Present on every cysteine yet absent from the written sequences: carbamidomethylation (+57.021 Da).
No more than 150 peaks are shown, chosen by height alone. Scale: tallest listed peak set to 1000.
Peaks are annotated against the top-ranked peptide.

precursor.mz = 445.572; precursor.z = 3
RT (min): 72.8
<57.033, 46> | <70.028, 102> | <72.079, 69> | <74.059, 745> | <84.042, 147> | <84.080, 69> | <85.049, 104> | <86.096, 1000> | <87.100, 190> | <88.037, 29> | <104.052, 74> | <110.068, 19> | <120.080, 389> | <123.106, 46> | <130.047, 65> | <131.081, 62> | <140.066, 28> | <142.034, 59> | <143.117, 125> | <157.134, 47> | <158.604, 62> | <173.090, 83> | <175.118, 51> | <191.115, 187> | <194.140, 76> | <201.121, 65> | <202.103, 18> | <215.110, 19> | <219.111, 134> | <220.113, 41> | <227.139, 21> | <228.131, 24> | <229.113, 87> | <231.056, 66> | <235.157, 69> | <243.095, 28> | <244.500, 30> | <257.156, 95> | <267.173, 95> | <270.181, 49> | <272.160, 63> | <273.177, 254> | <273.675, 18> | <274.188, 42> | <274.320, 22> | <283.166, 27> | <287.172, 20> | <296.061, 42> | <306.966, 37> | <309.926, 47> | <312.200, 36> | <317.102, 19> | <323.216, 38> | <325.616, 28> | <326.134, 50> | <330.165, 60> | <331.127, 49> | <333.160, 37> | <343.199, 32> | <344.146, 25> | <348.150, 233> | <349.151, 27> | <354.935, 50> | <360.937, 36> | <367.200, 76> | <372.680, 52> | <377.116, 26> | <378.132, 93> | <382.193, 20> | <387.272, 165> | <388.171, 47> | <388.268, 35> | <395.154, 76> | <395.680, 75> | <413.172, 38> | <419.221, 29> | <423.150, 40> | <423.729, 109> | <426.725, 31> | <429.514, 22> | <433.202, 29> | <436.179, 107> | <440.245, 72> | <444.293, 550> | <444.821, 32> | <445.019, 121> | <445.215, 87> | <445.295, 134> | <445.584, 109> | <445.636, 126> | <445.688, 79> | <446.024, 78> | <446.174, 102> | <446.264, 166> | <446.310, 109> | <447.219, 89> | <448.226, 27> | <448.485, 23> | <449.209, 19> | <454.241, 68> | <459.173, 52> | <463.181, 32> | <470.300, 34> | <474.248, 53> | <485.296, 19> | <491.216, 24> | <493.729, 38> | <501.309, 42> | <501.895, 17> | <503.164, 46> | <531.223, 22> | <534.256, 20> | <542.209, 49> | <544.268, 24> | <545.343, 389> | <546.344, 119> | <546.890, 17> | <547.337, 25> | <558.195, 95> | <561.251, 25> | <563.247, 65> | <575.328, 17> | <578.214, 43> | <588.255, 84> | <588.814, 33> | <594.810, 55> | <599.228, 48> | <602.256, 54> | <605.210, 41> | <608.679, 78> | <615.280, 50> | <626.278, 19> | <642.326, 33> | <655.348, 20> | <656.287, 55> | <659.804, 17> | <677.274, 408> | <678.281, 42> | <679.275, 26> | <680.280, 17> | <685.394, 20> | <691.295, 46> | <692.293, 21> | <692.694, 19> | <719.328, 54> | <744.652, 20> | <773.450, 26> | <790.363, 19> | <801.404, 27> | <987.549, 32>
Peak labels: 86.096: imm L/I | 74.059: imm T | 677.274: b(6) | 545.343: y(5) | 120.080: imm F | 273.177: y(5)^2 | 348.150: b(3) | 87.100: imm L/I isotope | 191.115: a(2) | 387.272: y(3) | 219.111: b(2) | 546.344: y(5) isotope | 257.156: y(2)-NH3 | 447.219: b(4) | 194.140: y(3)^2 | 72.079: imm V | 272.160: int. ITG | 330.165: int. DIT | 459.173: int. EVDD | 175.118: y(1) | 326.134: int. EVD-H2O | 270.181: int. GIV | 678.281: b(6) isotope | 274.188: y(2) | 220.113: b(2) isotope | 987.549: y(9) | 448.226: b(4) isotope | 349.151: b(3) isotope | 773.450: y(7) | 344.146: int. EVD | 790.363: b(7)
First choice: FAEVDDITGIVR (confidence 99%)
Mods: none
Theoretical neutral mass: 1333.6878 Da
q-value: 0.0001
Precursor neutral mass: 1333.694 Da
Stretches of unproven order: F1-A2, T8-G9

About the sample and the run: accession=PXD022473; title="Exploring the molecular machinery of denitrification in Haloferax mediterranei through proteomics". This one is from Haloferax mediterranei ATCC 33500. Experimental condition: strain: R-4 (ATCC 33500); material: membrane fraction (detergent micelles); genotype: wild type; treatment: anaerobic with 50 mM nitrate (denitrifying); time: 6 days anaerobic incubation; medium: 20% salt water with 0.5% yeast extract; extract: Triton X-100 solubilised membrane proteins; method: reversed-phase peptide LC, positive ESI QTOF, Auto MS/MS. Proteolysis was carried out with trypsin. Fragmentation technique: CID.